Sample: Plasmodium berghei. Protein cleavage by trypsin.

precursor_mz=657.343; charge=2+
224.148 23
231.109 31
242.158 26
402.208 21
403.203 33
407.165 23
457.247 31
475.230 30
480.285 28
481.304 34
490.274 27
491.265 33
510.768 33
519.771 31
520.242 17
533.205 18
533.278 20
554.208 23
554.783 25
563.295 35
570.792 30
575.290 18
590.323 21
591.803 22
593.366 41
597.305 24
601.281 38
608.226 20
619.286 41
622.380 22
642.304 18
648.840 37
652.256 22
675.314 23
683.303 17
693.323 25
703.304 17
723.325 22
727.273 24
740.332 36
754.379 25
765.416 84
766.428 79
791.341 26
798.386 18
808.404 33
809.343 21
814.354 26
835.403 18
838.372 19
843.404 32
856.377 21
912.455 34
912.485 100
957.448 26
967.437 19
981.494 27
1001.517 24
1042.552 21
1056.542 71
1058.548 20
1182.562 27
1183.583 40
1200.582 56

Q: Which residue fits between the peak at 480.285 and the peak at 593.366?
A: The two peaks differ by 113.081; this matches leucine or isoleucine (L/I), residue mass 113.084.

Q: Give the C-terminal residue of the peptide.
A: K, lysine.

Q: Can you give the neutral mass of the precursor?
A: 1312.671 Da, which is the difference m/z − 1.00728 multiplied by 2.

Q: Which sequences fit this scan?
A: LGSGSFGDIYVAK - very high

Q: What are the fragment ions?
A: 480.285 [y4]; 491.265 [y9-H2O^2]; 519.771 [y10-H2O^2]; 591.803 [y12-H2O^2]; 593.366 [y5]; 703.304 [b8-H2O]; 765.416 [y7]; 912.485 [y8]; 981.494 [y9-H2O]; 1056.542 [y10]; 1183.583 [y12-NH3]; 1200.582 [y12]